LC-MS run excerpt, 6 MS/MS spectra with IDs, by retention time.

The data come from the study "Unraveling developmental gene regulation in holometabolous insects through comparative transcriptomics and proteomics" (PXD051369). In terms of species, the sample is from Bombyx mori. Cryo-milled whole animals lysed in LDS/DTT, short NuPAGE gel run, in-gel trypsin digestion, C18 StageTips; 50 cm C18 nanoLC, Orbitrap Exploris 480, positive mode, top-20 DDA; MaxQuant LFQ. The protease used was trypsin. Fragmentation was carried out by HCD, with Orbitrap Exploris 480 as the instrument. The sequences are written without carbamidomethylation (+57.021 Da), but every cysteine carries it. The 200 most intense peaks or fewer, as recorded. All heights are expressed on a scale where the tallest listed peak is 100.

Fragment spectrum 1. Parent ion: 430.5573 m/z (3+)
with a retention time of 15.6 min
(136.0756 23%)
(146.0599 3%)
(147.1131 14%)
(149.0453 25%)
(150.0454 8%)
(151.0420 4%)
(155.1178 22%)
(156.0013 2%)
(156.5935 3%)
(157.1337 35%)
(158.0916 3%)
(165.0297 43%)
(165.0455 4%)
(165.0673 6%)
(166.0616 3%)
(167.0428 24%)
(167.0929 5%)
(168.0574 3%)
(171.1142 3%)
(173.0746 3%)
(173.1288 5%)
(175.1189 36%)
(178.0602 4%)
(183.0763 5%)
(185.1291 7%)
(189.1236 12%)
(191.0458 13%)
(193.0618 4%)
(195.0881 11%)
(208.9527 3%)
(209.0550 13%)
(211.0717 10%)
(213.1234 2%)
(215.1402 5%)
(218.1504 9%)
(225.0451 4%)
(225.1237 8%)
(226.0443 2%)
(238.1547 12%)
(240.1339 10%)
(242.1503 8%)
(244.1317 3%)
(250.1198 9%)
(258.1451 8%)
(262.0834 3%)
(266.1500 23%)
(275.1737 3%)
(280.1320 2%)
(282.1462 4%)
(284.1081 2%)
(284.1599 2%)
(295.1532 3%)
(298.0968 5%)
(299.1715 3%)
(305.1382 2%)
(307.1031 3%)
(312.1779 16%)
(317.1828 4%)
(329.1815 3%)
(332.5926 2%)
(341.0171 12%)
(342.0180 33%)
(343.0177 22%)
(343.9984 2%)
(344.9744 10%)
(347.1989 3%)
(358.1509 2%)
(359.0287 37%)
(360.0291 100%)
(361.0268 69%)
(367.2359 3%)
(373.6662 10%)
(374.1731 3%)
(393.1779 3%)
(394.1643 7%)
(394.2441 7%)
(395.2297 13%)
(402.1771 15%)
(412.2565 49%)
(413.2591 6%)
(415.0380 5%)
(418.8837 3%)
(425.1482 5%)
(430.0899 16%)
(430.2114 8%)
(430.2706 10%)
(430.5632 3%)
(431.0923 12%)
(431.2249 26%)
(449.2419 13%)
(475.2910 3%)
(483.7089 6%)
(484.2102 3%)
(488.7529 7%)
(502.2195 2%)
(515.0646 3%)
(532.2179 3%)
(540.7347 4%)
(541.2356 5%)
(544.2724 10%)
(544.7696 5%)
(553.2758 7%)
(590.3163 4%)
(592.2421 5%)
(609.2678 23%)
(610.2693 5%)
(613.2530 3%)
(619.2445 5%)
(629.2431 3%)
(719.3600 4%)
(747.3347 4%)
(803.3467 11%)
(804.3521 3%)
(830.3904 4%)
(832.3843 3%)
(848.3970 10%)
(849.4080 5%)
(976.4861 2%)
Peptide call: ALEKEEDKEAK
Probability: 90%
Other contenders: none in contention
Modified residues: none
Source protein: coproporphyrinogen oxidase (692932, Q2F5S7)
Stretches of unproven order: A1-L2, K8-E9
Annotation:
* 157.1337 = a2+
* 147.1131 = y1+
* 544.2724 = y9-H2O++
* 848.3970 = y7+
* 218.1504 = y2+
* 488.7529 = y8++
* 185.1291 = b2+
* 553.2758 = y9++
* 544.7696 = y9-H2O++ isotope
* 849.4080 = y7+ isotope
* 830.3904 = y7-H2O+
* 719.3600 = y6+
* 590.3163 = y5+
* 475.2910 = y4+
* 329.1815 = y3-H2O+
* 213.1234 = b4-NH3++

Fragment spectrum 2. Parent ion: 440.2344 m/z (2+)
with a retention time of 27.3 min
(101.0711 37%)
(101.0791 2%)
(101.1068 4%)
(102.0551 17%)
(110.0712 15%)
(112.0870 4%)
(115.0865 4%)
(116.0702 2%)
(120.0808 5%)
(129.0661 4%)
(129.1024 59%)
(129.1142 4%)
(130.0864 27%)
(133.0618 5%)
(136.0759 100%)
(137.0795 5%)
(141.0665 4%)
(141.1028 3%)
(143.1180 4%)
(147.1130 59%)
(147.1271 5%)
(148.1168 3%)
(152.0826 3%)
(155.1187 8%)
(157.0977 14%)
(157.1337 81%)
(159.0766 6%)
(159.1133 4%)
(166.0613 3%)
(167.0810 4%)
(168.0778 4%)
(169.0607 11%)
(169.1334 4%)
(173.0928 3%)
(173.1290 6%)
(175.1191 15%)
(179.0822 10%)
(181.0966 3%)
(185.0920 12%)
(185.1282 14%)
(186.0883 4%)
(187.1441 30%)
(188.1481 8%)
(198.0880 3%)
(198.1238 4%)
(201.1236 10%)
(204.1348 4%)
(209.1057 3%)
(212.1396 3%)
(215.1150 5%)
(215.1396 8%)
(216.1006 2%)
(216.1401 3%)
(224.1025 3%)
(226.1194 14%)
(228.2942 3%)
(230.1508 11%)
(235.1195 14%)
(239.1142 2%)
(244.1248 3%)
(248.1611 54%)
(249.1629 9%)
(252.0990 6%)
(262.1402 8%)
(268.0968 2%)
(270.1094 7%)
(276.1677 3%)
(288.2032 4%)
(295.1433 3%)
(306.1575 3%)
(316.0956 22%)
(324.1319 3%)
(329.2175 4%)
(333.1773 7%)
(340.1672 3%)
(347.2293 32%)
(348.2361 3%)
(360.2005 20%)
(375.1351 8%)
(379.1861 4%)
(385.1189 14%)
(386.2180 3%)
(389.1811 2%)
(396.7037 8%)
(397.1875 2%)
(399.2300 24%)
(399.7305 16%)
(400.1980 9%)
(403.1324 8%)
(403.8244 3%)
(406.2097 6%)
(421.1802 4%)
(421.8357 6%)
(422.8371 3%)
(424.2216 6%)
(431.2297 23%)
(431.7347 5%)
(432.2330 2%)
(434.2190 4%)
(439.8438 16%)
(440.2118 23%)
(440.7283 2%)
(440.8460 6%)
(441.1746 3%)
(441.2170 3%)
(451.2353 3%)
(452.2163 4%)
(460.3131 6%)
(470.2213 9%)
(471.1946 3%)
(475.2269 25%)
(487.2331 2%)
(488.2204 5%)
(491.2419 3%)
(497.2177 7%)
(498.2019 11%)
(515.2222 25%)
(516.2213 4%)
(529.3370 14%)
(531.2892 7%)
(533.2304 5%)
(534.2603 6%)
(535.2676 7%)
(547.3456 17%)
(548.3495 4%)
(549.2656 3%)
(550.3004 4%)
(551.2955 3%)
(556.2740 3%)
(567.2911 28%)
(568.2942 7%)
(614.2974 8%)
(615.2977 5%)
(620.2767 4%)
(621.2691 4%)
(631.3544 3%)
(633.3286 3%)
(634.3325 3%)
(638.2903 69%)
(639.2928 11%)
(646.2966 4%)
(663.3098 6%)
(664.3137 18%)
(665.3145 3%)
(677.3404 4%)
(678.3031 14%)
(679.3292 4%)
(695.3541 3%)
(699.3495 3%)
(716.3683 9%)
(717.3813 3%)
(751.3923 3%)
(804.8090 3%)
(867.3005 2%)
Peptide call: QGM[+15.9949]SIVTK
Probability: 99%
Other contenders: none in contention
Modified residues: oxidation on M3
Source protein: Perilipin (692833, Q2F665)
Stretches of unproven order: Q1-G2
Annotation:
* 129.1024 = y1-H2O+
* 147.1130 = y1+
* 248.1611 = y2+
* 101.0711 = a1+
* 347.2293 = y3+
* 130.0864 = y1-NH3+
* 431.2297 = p-H2O++
* 316.0956 = b3-NH3+
* 547.3456 = y5+
* 529.3370 = y5-H2O+
* 169.0607 = b2-NH3+
* 230.1508 = y2-H2O+
* 249.1629 = y2+ isotope
* 403.1324 = b4-NH3+
* 614.2974 = b6-H2O+
* 460.3131 = y4+
* 431.7347 = p-H2O++ isotope
* 615.2977 = b6-H2O+ isotope
* 548.3495 = y5+ isotope
* 186.0883 = b2+
* 101.1068 = immonium K
* 329.2175 = y3-H2O+
* 168.0778 = b2-H2O+
* 348.2361 = y3+ isotope
* 148.1168 = y1+ isotope
* 432.2330 = p-H2O++ 2nd isotope

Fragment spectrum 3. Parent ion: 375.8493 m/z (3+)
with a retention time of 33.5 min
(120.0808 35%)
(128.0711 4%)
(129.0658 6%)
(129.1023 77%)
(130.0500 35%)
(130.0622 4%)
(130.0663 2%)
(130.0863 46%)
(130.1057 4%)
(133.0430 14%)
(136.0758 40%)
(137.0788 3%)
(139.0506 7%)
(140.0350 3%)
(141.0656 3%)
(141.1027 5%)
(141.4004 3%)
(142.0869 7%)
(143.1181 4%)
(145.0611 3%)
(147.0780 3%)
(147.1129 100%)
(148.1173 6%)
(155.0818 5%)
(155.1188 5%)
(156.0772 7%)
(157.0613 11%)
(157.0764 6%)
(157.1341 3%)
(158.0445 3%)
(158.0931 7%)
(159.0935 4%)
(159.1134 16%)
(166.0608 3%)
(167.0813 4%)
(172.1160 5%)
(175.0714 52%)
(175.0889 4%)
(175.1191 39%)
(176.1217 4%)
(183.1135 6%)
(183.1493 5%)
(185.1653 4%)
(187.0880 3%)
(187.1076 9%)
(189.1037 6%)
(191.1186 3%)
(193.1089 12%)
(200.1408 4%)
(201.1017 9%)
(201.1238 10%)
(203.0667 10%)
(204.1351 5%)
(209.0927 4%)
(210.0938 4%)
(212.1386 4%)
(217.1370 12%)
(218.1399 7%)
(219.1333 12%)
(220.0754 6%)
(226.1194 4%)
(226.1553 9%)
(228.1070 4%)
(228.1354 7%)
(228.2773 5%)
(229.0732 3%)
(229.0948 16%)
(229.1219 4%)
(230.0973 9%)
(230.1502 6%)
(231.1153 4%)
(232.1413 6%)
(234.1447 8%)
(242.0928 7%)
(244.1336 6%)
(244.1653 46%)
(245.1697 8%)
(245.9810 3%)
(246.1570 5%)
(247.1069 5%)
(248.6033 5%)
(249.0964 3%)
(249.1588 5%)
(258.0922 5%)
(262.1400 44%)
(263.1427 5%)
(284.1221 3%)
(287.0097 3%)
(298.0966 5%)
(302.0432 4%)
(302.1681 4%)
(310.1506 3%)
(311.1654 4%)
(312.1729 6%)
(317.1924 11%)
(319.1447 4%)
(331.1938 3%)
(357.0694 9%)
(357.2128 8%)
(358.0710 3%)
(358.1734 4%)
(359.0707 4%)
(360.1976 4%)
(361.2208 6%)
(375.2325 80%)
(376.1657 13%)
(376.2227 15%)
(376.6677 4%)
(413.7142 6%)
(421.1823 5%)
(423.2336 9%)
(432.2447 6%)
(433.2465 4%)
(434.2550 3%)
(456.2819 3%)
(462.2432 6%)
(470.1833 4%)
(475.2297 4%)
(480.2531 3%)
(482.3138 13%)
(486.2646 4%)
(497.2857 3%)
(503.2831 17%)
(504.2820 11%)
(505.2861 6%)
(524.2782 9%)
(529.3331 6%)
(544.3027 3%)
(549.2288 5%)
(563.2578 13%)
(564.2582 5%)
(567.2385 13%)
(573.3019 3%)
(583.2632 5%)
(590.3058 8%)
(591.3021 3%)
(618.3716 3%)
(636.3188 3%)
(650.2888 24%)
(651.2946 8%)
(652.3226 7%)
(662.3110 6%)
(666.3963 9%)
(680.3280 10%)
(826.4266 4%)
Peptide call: DSPCHTALPK
Probability: 98%
Other contenders: none in contention
Modified residues: only the fixed ones
Source protein: 27 kDa glycoprotein (Q8T113)
Stretches of unproven order: D1-S2, T6-L8
Annotation:
* 147.1129 = y1+
* 129.1023 = y1-H2O+
* 175.0714 = a2+
* 130.0863 = y1-NH3+
* 244.1653 = y2+
* 133.0430 = immonium C(cam)
* 567.2385 = int(PCHTA)
* 203.0667 = b2+
* 226.1553 = y2-H2O+
* 423.2336 = int(HTAL)
* 666.3963 = y6+
* 245.1697 = y2+ isotope
* 413.7142 = y7++
* 148.1173 = y1+ isotope
* 462.2432 = y8++
* 529.3331 = y5+
* 826.4266 = y7+
* 470.1833 = int(CHTA)
* 310.1506 = int(HTA)

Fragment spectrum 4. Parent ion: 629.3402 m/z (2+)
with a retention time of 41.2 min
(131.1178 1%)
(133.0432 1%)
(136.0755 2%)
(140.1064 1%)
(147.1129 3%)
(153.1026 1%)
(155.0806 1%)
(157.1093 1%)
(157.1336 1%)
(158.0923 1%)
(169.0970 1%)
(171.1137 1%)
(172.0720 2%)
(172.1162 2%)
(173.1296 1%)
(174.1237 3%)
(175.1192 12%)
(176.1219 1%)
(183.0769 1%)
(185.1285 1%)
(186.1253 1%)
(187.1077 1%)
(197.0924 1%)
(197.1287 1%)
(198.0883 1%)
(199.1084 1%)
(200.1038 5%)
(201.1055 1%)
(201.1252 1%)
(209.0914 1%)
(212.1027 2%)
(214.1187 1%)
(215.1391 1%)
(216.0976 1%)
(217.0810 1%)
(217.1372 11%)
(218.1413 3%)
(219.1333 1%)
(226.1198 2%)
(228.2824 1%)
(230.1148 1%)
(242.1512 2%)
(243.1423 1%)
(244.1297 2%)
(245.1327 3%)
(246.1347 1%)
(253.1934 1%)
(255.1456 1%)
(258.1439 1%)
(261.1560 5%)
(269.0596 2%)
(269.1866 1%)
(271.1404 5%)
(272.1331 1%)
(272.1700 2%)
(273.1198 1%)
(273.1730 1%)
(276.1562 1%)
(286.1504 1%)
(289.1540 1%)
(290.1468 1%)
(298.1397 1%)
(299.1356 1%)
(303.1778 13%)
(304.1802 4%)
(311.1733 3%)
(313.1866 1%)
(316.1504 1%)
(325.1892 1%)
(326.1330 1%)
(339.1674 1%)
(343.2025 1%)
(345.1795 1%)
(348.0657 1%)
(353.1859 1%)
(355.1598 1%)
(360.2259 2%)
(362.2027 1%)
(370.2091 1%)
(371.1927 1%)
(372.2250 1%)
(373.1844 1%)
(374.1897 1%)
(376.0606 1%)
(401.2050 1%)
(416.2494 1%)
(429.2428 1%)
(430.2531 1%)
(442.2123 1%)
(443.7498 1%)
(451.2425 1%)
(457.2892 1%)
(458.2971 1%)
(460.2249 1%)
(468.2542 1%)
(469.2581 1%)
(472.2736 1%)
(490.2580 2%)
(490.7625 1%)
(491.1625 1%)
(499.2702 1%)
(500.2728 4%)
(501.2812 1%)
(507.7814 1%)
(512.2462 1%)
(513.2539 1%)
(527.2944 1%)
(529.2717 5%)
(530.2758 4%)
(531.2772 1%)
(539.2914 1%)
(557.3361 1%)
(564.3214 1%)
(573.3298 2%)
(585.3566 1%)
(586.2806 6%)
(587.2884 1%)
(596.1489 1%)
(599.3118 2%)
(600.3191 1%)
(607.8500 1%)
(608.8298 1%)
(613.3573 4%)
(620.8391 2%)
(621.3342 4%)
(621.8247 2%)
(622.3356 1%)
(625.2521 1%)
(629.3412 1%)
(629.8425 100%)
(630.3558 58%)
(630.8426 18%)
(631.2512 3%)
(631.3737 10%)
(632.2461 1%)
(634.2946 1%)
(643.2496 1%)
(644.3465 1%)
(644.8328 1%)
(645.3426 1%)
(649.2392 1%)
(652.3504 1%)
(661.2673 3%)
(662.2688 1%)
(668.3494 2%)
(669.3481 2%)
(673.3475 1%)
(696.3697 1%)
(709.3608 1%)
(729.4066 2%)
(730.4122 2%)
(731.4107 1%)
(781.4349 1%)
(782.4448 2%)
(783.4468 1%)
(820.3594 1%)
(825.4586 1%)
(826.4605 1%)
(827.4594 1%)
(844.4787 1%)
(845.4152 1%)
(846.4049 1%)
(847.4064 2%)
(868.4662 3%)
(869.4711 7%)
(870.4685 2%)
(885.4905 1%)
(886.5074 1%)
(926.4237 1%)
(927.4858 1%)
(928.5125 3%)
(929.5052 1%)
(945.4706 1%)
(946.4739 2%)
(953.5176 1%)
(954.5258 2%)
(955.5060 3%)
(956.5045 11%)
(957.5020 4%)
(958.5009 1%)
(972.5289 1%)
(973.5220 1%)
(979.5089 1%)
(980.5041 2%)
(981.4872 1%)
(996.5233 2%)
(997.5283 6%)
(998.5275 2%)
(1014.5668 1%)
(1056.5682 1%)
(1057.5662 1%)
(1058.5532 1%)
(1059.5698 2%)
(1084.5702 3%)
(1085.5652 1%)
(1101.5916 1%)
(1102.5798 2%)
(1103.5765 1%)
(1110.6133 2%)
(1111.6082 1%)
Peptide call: MLQSIRPEQR
Probability: 99%
Other contenders: none in contention
Modified residues: none
Stretches of unproven order: M1-L2, I5-R6
Annotation:
* 303.1778 = y2+
* 175.1192 = y1+
* 217.1372 = a2+
* 529.2717 = y4+
* 304.1802 = y2+ isotope
* 868.4662 = y7-NH3+
* 218.1413 = a2+ isotope
* 955.5060 = b8+
* 245.1327 = b2+
* 996.5233 = y8-NH3+
* 668.3494 = y5-NH3+
* 729.4066 = b6+
* 158.0923 = y1-NH3+
* 286.1504 = y2-NH3+
* 176.1219 = y1+ isotope
* 512.2462 = y4-NH3+
* 826.4605 = b7+
* 781.4349 = y6-NH3+
* 246.1347 = b2+ isotope
* 442.2123 = b4-H2O+
* 157.1093 = y1-H2O+
* 827.4594 = b7+ isotope
* 460.2249 = b4+
* 373.1844 = b3+
* 355.1598 = int(PEQ)
* 513.2539 = y4-NH3+ isotope
* 629.3412 = p++
* 885.4905 = y7+

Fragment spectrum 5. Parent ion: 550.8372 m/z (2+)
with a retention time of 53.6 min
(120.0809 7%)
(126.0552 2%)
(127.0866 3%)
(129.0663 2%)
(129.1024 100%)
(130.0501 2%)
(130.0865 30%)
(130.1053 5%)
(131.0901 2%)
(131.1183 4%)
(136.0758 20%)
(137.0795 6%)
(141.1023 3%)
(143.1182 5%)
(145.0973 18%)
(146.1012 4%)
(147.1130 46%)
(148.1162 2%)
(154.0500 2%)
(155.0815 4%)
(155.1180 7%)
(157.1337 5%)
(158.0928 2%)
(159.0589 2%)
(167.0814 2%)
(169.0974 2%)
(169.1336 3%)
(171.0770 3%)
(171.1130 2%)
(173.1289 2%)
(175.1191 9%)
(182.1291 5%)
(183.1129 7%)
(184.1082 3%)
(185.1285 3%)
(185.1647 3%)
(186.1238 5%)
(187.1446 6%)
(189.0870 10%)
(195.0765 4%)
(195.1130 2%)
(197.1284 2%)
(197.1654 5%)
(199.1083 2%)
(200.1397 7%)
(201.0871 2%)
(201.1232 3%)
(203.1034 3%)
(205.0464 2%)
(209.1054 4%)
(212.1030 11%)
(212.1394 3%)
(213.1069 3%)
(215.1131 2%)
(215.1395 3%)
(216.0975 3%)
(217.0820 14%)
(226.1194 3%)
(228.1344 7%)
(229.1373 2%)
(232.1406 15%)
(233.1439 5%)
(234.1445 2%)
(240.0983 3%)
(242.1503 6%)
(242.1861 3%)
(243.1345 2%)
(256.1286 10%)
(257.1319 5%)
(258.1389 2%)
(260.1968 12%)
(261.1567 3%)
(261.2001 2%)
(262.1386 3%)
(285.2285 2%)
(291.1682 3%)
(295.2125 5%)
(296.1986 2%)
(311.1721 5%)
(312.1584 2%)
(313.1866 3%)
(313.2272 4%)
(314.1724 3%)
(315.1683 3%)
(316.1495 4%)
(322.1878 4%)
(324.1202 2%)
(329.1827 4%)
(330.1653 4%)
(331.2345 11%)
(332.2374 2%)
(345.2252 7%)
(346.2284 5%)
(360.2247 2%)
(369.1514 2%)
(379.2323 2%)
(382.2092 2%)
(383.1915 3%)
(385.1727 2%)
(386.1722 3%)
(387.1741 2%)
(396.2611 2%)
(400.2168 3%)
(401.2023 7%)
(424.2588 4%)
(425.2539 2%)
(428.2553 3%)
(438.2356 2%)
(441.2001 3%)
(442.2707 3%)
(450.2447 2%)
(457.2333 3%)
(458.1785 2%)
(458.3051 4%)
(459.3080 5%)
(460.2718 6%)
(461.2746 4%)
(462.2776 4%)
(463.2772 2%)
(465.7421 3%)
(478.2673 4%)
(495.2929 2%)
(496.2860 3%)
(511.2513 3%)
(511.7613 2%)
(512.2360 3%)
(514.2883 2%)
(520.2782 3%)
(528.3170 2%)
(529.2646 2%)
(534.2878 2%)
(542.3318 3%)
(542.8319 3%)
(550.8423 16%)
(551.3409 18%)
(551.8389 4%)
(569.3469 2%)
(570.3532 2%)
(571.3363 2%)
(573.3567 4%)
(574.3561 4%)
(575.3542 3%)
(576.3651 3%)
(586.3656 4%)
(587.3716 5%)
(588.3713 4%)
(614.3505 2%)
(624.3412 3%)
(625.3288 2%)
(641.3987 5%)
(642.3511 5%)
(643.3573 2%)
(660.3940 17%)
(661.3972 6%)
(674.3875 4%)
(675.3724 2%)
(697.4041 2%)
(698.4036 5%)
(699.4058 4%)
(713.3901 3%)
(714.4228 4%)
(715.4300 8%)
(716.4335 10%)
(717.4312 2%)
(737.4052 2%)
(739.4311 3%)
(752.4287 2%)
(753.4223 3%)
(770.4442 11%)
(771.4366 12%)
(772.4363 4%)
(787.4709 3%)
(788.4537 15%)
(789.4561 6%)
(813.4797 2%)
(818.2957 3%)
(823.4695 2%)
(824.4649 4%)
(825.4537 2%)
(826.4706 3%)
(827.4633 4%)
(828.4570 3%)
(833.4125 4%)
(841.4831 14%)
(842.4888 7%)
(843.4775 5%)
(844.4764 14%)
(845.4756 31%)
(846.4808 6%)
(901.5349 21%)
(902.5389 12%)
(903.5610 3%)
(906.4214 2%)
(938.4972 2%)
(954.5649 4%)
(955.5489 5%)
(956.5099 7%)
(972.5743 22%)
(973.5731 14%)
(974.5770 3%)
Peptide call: KALQSLEALK
Probability: 99%
Other contenders: none in contention
Modified residues: none
Source protein: Ribosomal protein S19 (RpS19, Q5UAM3)
Stretches of unproven order: none
Annotation:
* 129.1024 = y1-H2O+
* 147.1130 = y1+
* 130.0865 = y1-NH3+
* 972.5743 = y9+
* 901.5349 = y8+
* 551.3409 = p++ isotope
* 660.3940 = y6+
* 550.8423 = p++
* 788.4537 = y7+
* 841.4831 = b8+
* 973.5731 = y9+ isotope
* 260.1968 = y2+
* 902.5389 = y8+ isotope
* 770.4442 = b7+
* 331.2345 = y3+
* 183.1129 = b2-NH3+
* 200.1397 = b2+
* 842.4888 = b8+ isotope
* 401.2023 = int(SLEA)
* 661.3972 = y6+ isotope
* 789.4561 = y7+ isotope
* 311.1721 = int(LQS-H2O)
* 130.1053 = y1-H2O+ isotope
* 182.1291 = b2-H2O+
* 295.2125 = b3-H2O+
* 955.5489 = y9-NH3+
* 641.3987 = b6+
* 573.3567 = y5+
* 329.1827 = int(LQS)
* 551.8389 = p++ 2nd isotope
* 313.2272 = b3+
* 322.1878 = y6-NH3++
* 424.2588 = b4-NH3+
* 330.1653 = int(SLE)
* 954.5649 = b9+
* 574.3561 = y5+ isotope
* 400.2168 = int(ALQS)
* 753.4223 = b7-NH3+
* 974.5770 = y9+ 2nd isotope
* 242.1861 = y2-H2O+
* 442.2707 = y4-H2O+
* 314.1724 = int(LEA)
* 313.1866 = int(ALQ)
* 296.1986 = b3-NH3+
* 148.1162 = y1+ isotope
* 752.4287 = b7-H2O+
* 332.2374 = y3+ isotope
* 823.4695 = b8-H2O+
* 285.2285 = a3+
* 131.0901 = y1-NH3+ isotope
* 813.4797 = a8+
* 312.1584 = int(SLE-H2O)
* 261.2001 = y2+ isotope
* 528.3170 = b5+
Likely also present: SEVITNVVNK, charge 2, m/z 551.81; its peaks: b2+ 217.0820, y2+ 261.1567, b3+ 316.1495, y3+ 360.2247, y6+ 674.3875, y7+ 787.4709, b9+ 956.5099

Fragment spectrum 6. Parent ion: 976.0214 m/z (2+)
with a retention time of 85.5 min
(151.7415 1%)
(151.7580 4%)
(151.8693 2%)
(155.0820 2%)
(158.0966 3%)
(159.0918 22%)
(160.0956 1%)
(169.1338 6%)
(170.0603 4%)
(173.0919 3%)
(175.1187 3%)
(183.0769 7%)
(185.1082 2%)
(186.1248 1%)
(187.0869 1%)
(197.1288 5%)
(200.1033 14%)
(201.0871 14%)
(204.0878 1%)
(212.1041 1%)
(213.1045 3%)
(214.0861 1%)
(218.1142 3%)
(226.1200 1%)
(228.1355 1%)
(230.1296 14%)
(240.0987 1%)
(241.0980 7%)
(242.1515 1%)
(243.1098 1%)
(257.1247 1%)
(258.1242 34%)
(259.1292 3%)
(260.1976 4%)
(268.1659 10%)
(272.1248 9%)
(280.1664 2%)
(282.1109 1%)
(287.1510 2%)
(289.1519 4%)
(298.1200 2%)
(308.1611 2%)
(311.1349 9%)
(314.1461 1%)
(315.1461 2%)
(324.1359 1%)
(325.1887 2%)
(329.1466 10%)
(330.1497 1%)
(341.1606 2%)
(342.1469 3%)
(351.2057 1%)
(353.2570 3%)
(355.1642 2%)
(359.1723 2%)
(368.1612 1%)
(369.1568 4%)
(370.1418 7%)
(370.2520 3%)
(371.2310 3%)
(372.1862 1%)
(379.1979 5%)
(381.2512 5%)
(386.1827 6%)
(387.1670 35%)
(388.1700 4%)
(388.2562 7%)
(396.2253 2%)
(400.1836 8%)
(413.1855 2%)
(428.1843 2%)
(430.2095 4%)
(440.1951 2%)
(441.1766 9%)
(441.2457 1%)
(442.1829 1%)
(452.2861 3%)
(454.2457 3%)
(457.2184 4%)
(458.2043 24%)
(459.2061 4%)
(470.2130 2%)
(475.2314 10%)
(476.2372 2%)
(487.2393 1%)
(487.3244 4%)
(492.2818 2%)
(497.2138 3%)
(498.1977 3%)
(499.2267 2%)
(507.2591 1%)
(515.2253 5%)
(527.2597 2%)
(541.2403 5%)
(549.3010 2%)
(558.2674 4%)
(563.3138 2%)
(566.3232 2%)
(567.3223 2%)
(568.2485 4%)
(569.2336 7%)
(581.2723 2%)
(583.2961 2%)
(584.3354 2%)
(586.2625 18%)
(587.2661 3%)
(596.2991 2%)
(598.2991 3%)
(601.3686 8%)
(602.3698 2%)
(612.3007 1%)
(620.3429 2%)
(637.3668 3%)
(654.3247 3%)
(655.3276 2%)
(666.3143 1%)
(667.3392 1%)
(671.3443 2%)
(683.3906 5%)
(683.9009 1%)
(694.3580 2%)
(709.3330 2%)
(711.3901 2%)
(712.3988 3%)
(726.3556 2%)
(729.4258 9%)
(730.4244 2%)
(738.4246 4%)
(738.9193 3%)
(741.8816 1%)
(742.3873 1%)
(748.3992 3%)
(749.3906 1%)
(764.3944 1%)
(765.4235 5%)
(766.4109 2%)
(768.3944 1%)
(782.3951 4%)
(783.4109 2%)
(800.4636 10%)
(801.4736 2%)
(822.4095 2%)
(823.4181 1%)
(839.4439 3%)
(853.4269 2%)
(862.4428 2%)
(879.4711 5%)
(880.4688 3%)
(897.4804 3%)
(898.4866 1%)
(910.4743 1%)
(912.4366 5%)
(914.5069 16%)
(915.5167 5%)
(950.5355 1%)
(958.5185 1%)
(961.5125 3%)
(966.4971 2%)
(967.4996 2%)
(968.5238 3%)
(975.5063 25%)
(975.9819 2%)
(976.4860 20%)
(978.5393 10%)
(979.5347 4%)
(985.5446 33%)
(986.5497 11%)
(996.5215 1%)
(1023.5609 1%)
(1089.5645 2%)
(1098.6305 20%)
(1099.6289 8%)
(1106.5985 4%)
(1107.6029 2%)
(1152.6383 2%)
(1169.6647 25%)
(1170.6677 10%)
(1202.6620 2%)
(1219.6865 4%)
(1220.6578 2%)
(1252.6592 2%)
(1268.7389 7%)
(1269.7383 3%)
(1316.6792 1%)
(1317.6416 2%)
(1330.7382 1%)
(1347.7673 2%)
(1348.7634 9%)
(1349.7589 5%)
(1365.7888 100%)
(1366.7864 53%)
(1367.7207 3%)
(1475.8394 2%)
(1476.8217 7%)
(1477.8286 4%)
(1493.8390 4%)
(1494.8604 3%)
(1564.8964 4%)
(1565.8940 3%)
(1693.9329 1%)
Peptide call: WAEAQPVAIANAQNVQLK
Probability: 99%
Other contenders: none in contention
Modified residues: none
Source protein: HORMA domain-containing protein (A0A8R2AHF2)
Stretches of unproven order: W1-A2, L17-K18
Annotation:
* 1365.7888 = y13+
* 1366.7864 = y13+ isotope
* 387.1670 = b3+
* 258.1242 = b2+
* 985.5446 = y9+
* 1169.6647 = y11+
* 458.2043 = b4+
* 159.0918 = immonium W
* 1098.6305 = y10+
* 586.2625 = b5+
* 914.5069 = y8+
* 230.1296 = a2+
* 201.0871 = int(AE)
* 200.1033 = int(AQ)
* 986.5497 = y9+ isotope
* 1170.6677 = y11+ isotope
* 329.1466 = int(EAQ)
* 800.4636 = y7+
* 268.1659 = int(PVA)
* 311.1349 = int(EAQ-H2O)
* 729.4258 = y6+
* 272.1248 = int(AEA)
* 1348.7634 = y13-NH3+
* 400.1836 = int(AEAQ)
* 601.3686 = y5+
* 1099.6289 = y10+ isotope
* 1476.8217 = y14-NH3+
* 569.2336 = b5-NH3+
* 388.2562 = y3+
* 183.0769 = int(AE-H2O)
* 1268.7389 = y12+
* 169.1338 = int(PV-CO)
* 683.3906 = y13++
* 1349.7589 = y13-NH3+ isotope
* 197.1288 = int(PV)
* 915.5167 = y8+ isotope
* 381.2512 = int(PVAI)
* 1493.8390 = y14+
* 558.2674 = a5+
* 260.1976 = y2+
* 430.2095 = a4+
* 487.3244 = y4+
* 1564.8964 = y15+
* 388.1700 = b3+ isotope
* 369.1568 = b3-H2O+
* 568.2485 = b5-H2O+
* 459.2061 = b4+ isotope
* 1477.8286 = y14-NH3+ isotope
* 587.2661 = b5+ isotope
* 371.2310 = y3-NH3+
* 1269.7383 = y12+ isotope
* 968.5238 = y9-NH3+
* 259.1292 = b2+ isotope
* 1565.8940 = y15+ isotope
* 452.2861 = int(PVAIA)
* 173.0919 = int(AE-CO)
* 712.3988 = y6-NH3+
* 897.4804 = y8-NH3+
* 801.4736 = y7+ isotope
* 359.1723 = a3+
* 853.4269 = b8+
* 440.1951 = b4-H2O+
* 1152.6383 = y11-NH3+
* 602.3698 = y5+ isotope
* 396.2253 = int(AQPV)
* 730.4244 = y6+ isotope
* 584.3354 = y5-NH3+
* 325.1887 = int(QPV)
* 1693.9329 = y16+
* 242.1515 = int(QL)
* 314.1461 = int(NAQ)
* 243.1098 = int(QN)
* 160.0956 = immonium W isotope
* 228.1355 = int(VQ)
* 226.1200 = int(QP)
* 257.1247 = int(ANA)
* 330.1497 = int(EAQ) isotope
* 898.4866 = y8-NH3+ isotope